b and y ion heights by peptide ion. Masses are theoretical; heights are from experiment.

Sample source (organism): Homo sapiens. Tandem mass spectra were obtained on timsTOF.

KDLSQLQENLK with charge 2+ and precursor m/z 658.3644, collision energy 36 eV
357.213;694 = b3
374.240;555 = y3
444.245;823 = b4
503.282;481 = y4
572.304;620 = b5
631.341;546 = y5
685.388;592 = b6
744.425;980 = y6
813.446;703 = b7
872.484;601 = y7
942.489;426 = b8
959.516;999 = y8
1056.532;462 = b9
1187.627;111 = y10

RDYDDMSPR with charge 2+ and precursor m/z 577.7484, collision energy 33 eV
272.135;96 = b2
272.172;92 = y2
359.204;188 = y3
435.199;55 = b3
490.244;999 = y4
550.226;471 = b4
605.271;390 = y5
665.253;742 = b5
720.298;198 = y6
796.293;34 = b6
883.325;285 = b7
883.361;106 = y7
980.378;92 = b8
998.388;395 = y8

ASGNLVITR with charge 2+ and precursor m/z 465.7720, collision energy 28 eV
276.167;260 = y2
330.141;430 = b4
389.251;529 = y3
443.225;184 = b5
488.319;999 = y4
542.293;141 = b6
601.403;427 = y5
715.446;135 = y6
756.425;158 = b8
772.468;352 = y7
859.500;214 = y8

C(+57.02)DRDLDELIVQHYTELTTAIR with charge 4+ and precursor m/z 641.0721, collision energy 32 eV
359.240;669 = y3
452.677;999 = b7++
460.288;937 = y4
547.193;375 = b4
561.336;446 = y5
602.820;428 = y10++
615.295;776 = b10++
674.420;268 = y6
772.925;919 = y13++
775.304;473 = b6
904.346;223 = b7
904.510;277 = y8
944.431;80 = b15++
1017.431;722 = b8
1067.573;518 = y9
1204.632;794 = y10
1332.691;490 = y11

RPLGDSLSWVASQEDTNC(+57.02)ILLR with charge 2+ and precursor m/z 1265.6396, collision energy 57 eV
514.371;150 = y4
539.294;999 = b5
889.492;612 = y7
1004.519;774 = y8
1261.620;537 = y10
1641.787;262 = b15